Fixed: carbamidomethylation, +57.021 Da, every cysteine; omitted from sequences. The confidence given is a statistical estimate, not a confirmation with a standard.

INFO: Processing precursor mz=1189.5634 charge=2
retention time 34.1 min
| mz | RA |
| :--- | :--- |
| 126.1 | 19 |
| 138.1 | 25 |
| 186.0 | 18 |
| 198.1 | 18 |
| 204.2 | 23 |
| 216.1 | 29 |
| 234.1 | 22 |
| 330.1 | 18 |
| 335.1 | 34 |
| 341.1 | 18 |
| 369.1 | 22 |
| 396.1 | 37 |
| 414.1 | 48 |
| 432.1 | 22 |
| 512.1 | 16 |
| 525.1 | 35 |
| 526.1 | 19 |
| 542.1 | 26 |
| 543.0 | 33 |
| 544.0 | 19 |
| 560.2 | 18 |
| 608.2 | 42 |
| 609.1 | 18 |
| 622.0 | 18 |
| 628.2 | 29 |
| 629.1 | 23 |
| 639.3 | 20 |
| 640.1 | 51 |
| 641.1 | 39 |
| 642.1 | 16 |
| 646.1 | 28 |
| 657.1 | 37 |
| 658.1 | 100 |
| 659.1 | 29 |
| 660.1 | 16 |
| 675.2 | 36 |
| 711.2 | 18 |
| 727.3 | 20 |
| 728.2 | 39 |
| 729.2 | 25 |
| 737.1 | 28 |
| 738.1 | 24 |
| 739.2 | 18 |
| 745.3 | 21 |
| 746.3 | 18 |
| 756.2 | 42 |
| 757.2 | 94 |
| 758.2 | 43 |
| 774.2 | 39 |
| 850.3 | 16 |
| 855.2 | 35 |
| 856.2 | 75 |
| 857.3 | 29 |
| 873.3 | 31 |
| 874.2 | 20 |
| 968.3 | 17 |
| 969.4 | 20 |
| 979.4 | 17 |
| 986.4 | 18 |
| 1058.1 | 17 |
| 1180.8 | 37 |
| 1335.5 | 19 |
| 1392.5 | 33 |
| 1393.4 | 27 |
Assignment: QSNTEDVVLGPMQELECLTSK
Confidence: high
Modifications: only the fixed ones
Elemental formula: C98H164N26O38S2
Protein match: Integrator complex subunit 1 (IntS1, Q9W1C5)
Protein positions: 1916-1936
Taxon: Drosophila melanogaster
Order not shown by the fragments: Q1-S2, T4-E5, P11-Q13, C17-L18, S20-K21
Explained peaks: 658.1 = b6-NH3, 757.2 = b7-NH3, 856.2 = b8-NH3, 414.1 = b4-NH3, 758.2 = b7-NH3 iso1, 608.2 = y5, 756.2 = b7-H2O, 774.2 = b7, 1180.8 = parent-H2O++, 675.2 = b6, 855.2 = b8-H2O, 335.1 = y3, 1392.5 = y12, 543.0 = b5-NH3, 873.3 = b8, 659.1 = b6-NH3 iso1, 216.1 = b2, 857.3 = b8-NH3 iso1, 737.1 = y6, 1393.4 = y12 iso1, 542.1 = b5-H2O, 234.1 = y2, 969.4 = b9-NH3, 874.2 = b8 iso1, 1335.5 = y11, 198.1 = b2-H2O, 609.1 = y5 iso1, 986.4 = b9, 560.2 = b5, 330.1 = b3, 979.4 = y8, 968.3 = b9-H2O, 850.3 = y7

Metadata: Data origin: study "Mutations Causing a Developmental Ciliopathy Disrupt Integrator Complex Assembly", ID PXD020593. The study covers Drosophila melanogaster and Homo sapiens. The enzyme used for digestion was trypsin. MS/MS acquired on Orbitrap Fusion. Expect fragment mass errors of up to 0.5 m/z.